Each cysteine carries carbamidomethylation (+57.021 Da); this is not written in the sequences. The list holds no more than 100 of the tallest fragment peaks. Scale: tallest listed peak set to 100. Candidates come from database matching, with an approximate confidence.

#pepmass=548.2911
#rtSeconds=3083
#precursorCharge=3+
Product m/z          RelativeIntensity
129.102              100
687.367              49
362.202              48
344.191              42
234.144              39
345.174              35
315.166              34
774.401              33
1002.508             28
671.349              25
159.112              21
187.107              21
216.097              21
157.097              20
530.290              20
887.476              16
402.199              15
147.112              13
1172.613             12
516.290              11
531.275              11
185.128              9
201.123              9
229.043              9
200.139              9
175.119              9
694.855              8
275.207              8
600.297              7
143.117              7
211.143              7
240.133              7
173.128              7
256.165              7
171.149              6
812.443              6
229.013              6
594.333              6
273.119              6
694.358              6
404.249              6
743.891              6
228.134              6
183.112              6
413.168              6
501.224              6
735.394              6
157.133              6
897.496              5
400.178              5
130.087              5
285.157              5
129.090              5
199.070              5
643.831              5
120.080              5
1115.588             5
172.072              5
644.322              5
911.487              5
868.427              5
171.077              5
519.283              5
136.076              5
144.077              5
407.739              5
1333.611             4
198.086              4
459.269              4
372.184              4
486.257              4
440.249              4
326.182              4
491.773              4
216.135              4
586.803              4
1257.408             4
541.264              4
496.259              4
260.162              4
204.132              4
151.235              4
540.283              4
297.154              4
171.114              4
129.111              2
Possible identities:
- GVVTNGLDLSPADEKK, 99%
Modifications: none
Molecular formula: C70H119N19O26
Monoisotopic mass: 1641.8574 Da
Share of listed intensity explained: 46%
Cleavages seen: 13 of 15
Organism: Homo sapiens
Neutral mass: 1641.851 Da
Residues whose order the peaks leave open: G1-V2, P11-A12
Fragment ions:
129.10  a2
130.09  y1-NH3
147.11  y1
157.10  b2
256.17  b3
273.12  TNG internal
275.21  y2
285.16  NGL internal
297.15  VTN-H2O internal
315.17  VTN internal
344.19  y6(2+)
372.18  VTNG internal
404.25  y3
413.17  PADE internal
496.26  y14(3+)
519.28  y4
541.26  PADEK internal
586.80  y11(2+)
643.83  y12(2+)
687.37  y6
694.36  y13(2+)
694.86  y13(2+)+i
743.89  y14(2+)
774.40  y7
887.48  y8
1002.51  y9
1115.59  y10
1172.61  y11

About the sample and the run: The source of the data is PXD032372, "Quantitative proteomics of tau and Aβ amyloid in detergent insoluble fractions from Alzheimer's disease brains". Sample: Homo sapiens. Protein cleavage by trypsin. Peptides were fragmented with HCD and the spectra were recorded on Orbitrap Eclipse.